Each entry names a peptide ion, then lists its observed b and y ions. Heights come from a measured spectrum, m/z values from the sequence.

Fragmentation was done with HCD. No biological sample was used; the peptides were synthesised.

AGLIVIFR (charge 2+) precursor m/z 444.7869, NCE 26
m/z 129.066 ab 2 ion b(2)
m/z 175.119 ab 4 ion y(1)
m/z 242.150 ab 38 ion b(3)
m/z 322.187 ab 7 ion y(2)
m/z 324.216 ab 3 ion y(5) 2+
m/z 355.234 ab 10 ion b(4)
m/z 380.758 ab 2 ion y(6) 2+
m/z 435.271 ab 31 ion y(3)
m/z 454.302 ab 3 ion b(5)
m/z 534.340 ab 100 ion y(4)
m/z 647.424 ab 55 ion y(5)
m/z 760.508 ab 5 ion y(6)
m/z 817.529 ab 7 ion y(7)

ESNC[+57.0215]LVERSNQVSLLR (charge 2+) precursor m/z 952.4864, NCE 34
m/z 175.119 ab 100 ion y(1)
m/z 217.082 ab 8 ion b(2)
m/z 288.203 ab 10 ion y(2)
m/z 331.125 ab 6 ion b(3)
m/z 401.287 ab 10 ion y(3)
m/z 488.319 ab 21 ion y(4)
m/z 491.155 ab 15 ion b(4)
m/z 536.815 ab 60 ion y(9) 2+
m/z 587.388 ab 12 ion y(5)
m/z 604.240 ab 8 ion b(5)
m/z 659.296 ab 19 ion b(11) 2+
m/z 707.412 ab 8 ion y(12) 2+
m/z 715.446 ab 12 ion y(6)
m/z 787.428 ab 10 ion y(13) 2+
m/z 829.489 ab 17 ion y(7)
m/z 844.449 ab 10 ion y(14) 2+
m/z 887.965 ab 81 ion y(15) 2+
m/z 916.521 ab 50 ion y(8)
m/z 988.452 ab 15 ion b(8)
m/z 1189.527 ab 10 ion b(10)
m/z 1317.585 ab 15 ion b(11)
m/z 1416.654 ab 17 ion b(12)
m/z 1503.686 ab 8 ion b(13)
m/z 1616.770 ab 12 ion b(14)
m/z 1729.854 ab 35 ion b(15)

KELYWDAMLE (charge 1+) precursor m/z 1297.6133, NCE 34
m/z 258.145 ab 40 ion b(2)
m/z 261.145 ab 15 ion y(2)
m/z 371.229 ab 56 ion b(3)
m/z 392.185 ab 5 ion y(3)
m/z 463.222 ab 27 ion y(4)
m/z 534.292 ab 67 ion b(4)
m/z 720.372 ab 85 ion b(5)
m/z 764.328 ab 11 ion y(6)
m/z 835.398 ab 100 ion b(6)
m/z 906.436 ab 85 ion b(7)
m/z 1037.476 ab 90 ion b(8)
m/z 1150.560 ab 56 ion b(9)

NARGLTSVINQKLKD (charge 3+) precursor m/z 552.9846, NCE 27
m/z 134.045 ab 17 ion y(1)
m/z 262.140 ab 67 ion y(2)
m/z 307.174 ab 8 ion b(6) 2+
m/z 342.188 ab 8 ion b(3)
m/z 350.690 ab 17 ion b(7) 2+
m/z 373.214 ab 17 ion y(6) 2+
m/z 375.224 ab 8 ion y(3)
m/z 400.225 ab 25 ion b(8) 2+
m/z 429.756 ab 42 ion y(7) 2+
m/z 479.290 ab 8 ion y(8) 2+
m/z 503.319 ab 17 ion y(4)
m/z 613.342 ab 100 ion b(6)
m/z 631.377 ab 17 ion y(5)
m/z 698.407 ab 42 ion b(13) 2+
m/z 700.374 ab 50 ion b(7)
m/z 745.420 ab 67 ion y(6)
m/z 799.442 ab 83 ion b(8)
m/z 858.504 ab 33 ion y(7)
m/z 912.526 ab 17 ion b(9)

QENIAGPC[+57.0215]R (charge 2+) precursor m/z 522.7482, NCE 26
m/z 175.119 ab 7 ion y(1)
m/z 258.108 ab 14 ion b(2)
m/z 372.151 ab 8 ion b(3)
m/z 432.202 ab 13 ion y(3)
m/z 485.235 ab 7 ion b(4)
m/z 489.224 ab 67 ion y(4)
m/z 556.273 ab 2 ion b(5)
m/z 560.261 ab 100 ion y(5)
m/z 673.345 ab 10 ion y(6)
m/z 787.388 ab 32 ion y(7)
m/z 916.431 ab 6 ion y(8)

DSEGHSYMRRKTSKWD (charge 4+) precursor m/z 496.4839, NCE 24
m/z 134.045 ab 3 ion y(1)
m/z 203.066 ab 18 ion b(2)
m/z 486.582 ab 6 ion y(11) 3+
m/z 532.268 ab 11 ion y(12) 3+
m/z 551.276 ab 68 ion y(13) 3+
m/z 555.271 ab 5 ion b(14) 3+
m/z 594.290 ab 100 ion y(14) 3+
m/z 617.297 ab 5 ion b(15) 3+
m/z 623.300 ab 18 ion y(15) 3+

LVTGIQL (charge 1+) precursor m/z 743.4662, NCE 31
m/z 213.160 ab 48 ion b(2)
m/z 260.160 ab 97 ion y(2)
m/z 314.207 ab 15 ion b(3)
m/z 371.229 ab 100 ion b(4)
m/z 373.245 ab 13 ion y(3)
m/z 484.313 ab 42 ion b(5)
m/z 531.314 ab 20 ion y(5)
m/z 612.372 ab 16 ion b(6)

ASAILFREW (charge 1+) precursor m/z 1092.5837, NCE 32
m/z 205.097 ab 3 ion y(1)
m/z 230.114 ab 28 ion b(3)
m/z 334.140 ab 4 ion y(2)
m/z 343.198 ab 100 ion b(4)
m/z 456.282 ab 39 ion b(5)
m/z 603.350 ab 12 ion b(6)
m/z 637.309 ab 18 ion y(4)
m/z 750.393 ab 15 ion y(5)
m/z 759.451 ab 76 ion b(7)
m/z 863.477 ab 7 ion y(6)
m/z 888.494 ab 58 ion b(8)
m/z 934.515 ab 8 ion y(7)
m/z 1021.547 ab 5 ion y(8)

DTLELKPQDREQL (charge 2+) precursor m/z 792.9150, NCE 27
m/z 217.082 ab 7 ion b(2)
m/z 330.166 ab 11 ion b(3)
m/z 443.225 ab 3 ion y(7) 2+
m/z 459.209 ab 48 ion b(4)
m/z 507.272 ab 9 ion y(8) 2+
m/z 545.304 ab 9 ion y(4)
m/z 563.814 ab 9 ion y(9) 2+
m/z 572.293 ab 15 ion b(5)
m/z 598.817 ab 1 ion b(10) 2+
m/z 628.336 ab 7 ion y(10) 2+
m/z 660.331 ab 3 ion y(5)
m/z 663.338 ab 3 ion b(11) 2+
m/z 684.878 ab 8 ion y(11) 2+
m/z 700.388 ab 1 ion b(6)
m/z 727.368 ab 10 ion b(12) 2+
m/z 735.402 ab 14 ion y(12) 2+
m/z 788.390 ab 2 ion y(6)
m/z 885.442 ab 100 ion y(7)
m/z 1013.537 ab 18 ion y(8)
m/z 1040.526 ab 2 ion b(9)
m/z 1126.621 ab 9 ion y(9)
m/z 1255.664 ab 3 ion y(10)

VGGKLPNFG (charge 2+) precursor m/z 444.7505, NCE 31
m/z 157.097 ab 39 ion b(2)
m/z 223.108 ab 51 ion y(2)
m/z 333.700 ab 15 ion b(7) 2+
m/z 342.214 ab 24 ion b(4)
m/z 407.235 ab 13 ion b(8) 2+
m/z 434.203 ab 86 ion y(4)
m/z 455.298 ab 34 ion b(5)
m/z 547.287 ab 13 ion y(5)
m/z 552.350 ab 8 ion b(6)
m/z 666.393 ab 66 ion b(7)
m/z 732.404 ab 21 ion y(7)
m/z 789.425 ab 100 ion y(8)